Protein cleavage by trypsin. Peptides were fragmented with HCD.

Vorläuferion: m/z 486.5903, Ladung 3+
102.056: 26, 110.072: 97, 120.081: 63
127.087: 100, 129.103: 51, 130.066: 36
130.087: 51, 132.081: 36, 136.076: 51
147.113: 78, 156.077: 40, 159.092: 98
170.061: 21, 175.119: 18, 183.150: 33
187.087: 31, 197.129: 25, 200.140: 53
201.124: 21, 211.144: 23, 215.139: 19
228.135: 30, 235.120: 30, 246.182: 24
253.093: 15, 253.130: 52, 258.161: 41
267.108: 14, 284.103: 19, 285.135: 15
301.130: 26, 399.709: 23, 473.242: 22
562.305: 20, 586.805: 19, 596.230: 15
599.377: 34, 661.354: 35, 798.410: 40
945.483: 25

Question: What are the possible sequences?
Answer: VWNLFHNAETVK
ID confidence: very high

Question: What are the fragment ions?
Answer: imm(W) at 159.092; imm(H) at 110.072; y1 at 147.113; imm(F) at 120.081; internal NL-CO at 200.140; y1-NH3 at 130.087; y1-H2O at 129.103; a2 at 258.161; y7 at 798.410; y6 at 661.354; internal NL at 228.135; imm(E) at 102.056; internal WN at 301.130; y8 at 945.483; y2 at 246.182; y7 2+ at 399.709; y8 2+ at 473.242; internal TV at 201.124; y10 2+ at 586.805; internal FH at 285.135

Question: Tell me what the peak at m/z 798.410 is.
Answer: m/z 798.410 is y7: the last 7 residues (HNAETVK), charge 1+.

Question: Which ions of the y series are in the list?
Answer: y1, y2, y6, y7, y8 and y10.

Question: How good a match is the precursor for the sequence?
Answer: The calculated value is m/z 486.5894, and the resulting error is +1.9 ppm.

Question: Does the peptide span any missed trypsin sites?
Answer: There are none.